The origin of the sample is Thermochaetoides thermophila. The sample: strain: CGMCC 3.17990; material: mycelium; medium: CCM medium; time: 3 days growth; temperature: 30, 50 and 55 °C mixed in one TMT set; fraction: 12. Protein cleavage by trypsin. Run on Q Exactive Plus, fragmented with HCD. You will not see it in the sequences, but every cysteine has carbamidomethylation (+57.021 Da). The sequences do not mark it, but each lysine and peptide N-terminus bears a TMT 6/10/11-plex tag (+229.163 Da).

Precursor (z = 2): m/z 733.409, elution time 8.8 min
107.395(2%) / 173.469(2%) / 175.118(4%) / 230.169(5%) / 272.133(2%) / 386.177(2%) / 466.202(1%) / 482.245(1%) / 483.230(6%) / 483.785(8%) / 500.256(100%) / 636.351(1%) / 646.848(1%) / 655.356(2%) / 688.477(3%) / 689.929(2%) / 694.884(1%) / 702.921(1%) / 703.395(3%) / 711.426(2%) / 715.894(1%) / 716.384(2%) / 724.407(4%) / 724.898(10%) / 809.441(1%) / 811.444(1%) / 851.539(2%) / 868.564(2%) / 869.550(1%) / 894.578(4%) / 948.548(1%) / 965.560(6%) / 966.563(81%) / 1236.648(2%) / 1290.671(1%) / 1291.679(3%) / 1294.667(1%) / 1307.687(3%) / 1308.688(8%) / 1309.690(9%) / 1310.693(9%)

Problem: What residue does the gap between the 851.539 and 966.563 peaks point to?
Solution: Between the peaks lies a gap of 115.024, matching aspartate (D), for which the residue mass is 115.027.

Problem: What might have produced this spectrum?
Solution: TKYDPNNR
Confidence: very high
Also possible: none

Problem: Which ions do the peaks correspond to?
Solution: y4 500.256, b4 966.563, precursor-17(2+) 724.898, b4(2+) 483.785, y4-17 483.230, whole tag 230.169, y1 175.118, precursor-18(2+) 724.407, b2 688.477, b3 851.539, y3-17 386.177, y2-17 272.133, b4-18 948.548, y4-18 482.245, internal-KYD 636.351

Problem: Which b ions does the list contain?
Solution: b2, b3 and b4.

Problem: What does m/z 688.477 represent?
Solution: The peak at m/z 688.477 is b2: the first 2 residues (TK), charge 1+.

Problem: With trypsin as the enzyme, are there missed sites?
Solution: Missed cleavages: 1; C-terminal to K2.

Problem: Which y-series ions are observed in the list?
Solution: y1 and y4.